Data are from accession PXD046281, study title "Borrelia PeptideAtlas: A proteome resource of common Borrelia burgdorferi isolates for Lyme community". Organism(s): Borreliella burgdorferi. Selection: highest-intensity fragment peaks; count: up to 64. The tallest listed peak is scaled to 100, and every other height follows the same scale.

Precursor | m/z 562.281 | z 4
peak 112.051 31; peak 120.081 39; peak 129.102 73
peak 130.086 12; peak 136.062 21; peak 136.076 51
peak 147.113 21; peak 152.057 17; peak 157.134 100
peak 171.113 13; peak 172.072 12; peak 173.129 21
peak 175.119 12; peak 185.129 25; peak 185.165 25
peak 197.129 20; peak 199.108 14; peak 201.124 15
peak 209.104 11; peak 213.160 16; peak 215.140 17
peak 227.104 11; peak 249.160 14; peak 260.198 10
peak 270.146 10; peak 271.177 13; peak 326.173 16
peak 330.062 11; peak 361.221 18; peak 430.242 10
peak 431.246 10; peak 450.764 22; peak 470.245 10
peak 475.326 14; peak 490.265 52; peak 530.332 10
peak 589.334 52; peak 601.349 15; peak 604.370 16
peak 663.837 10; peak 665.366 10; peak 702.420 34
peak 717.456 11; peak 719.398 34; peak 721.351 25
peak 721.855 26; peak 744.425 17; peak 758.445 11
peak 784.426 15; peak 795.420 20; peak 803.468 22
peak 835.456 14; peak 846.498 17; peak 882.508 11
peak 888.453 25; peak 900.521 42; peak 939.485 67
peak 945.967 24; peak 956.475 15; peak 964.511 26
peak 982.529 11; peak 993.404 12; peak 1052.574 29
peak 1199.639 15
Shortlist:
* ALGNDGEFN(+0.98)KFLGYDESKIK (confidence 98%)
Mods: deamidation on N9
Explained intensity: 41%
Cleavages seen: 12 of 19
Residues the ladder does not order: A1-L2, G3-N4, G6-E7, F8-K10, G13-Y14, S17-K18
Identified fragments: 120.08 = imm(F) | 129.10 = y1-H2O | 130.09 = y1-NH3 | 136.08 = imm(Y) | 147.11 = y1 | 157.13 = a2 | 185.13 = b2 | 260.20 = y2 | 470.25 = y8²⁺ | 475.33 = y4 | 604.37 = y5 | 719.40 = y6 | 795.42 = y13²⁺ | 888.45 = y15²⁺ | 939.49 = y8 | 945.97 = y16²⁺ | 1052.57 = y9 | 1199.64 = y10